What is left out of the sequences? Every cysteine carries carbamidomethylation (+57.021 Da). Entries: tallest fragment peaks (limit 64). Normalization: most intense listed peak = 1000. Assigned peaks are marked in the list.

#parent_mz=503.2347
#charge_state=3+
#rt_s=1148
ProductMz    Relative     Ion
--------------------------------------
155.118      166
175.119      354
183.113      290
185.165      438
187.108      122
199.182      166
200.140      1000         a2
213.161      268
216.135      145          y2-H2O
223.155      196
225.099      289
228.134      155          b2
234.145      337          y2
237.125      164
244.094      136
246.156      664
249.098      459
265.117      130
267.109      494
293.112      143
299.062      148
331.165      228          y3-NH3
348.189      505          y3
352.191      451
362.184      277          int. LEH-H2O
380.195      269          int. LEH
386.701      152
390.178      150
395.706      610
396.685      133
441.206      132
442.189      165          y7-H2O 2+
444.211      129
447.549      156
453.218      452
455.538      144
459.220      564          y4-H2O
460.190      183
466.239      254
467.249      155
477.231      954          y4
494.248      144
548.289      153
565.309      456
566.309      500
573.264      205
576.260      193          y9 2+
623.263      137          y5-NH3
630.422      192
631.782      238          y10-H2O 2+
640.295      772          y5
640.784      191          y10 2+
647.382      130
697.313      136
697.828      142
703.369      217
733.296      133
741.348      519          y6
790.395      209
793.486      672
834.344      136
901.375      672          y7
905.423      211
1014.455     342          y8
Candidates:
  NLEHLCTYENSK, probability 0.99
Mods: only the fixed ones; Elemental formula: C63H98N18O23S; Theoretical neutral mass: 1506.6773 Da; Error: +3.3 ppm; Intensity explained: 40%; Cleavages seen: 9 of 11; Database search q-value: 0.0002; Neutral mass: 1506.682 Da; Order not fixed by the main ion series: N1-L2, S11-K12

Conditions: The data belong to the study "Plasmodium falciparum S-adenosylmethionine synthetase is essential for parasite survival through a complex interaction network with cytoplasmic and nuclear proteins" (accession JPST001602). The sample: organism: Plasmodium falciparum; strain: NF54; extract: streptavidin pull-down of biotinylated proteins; method: nanoLC-MS/MS Orbitrap Exploris 480 DDA positive mode. Proteins were subjected to digestion with trypsin. Fragmented using HCD.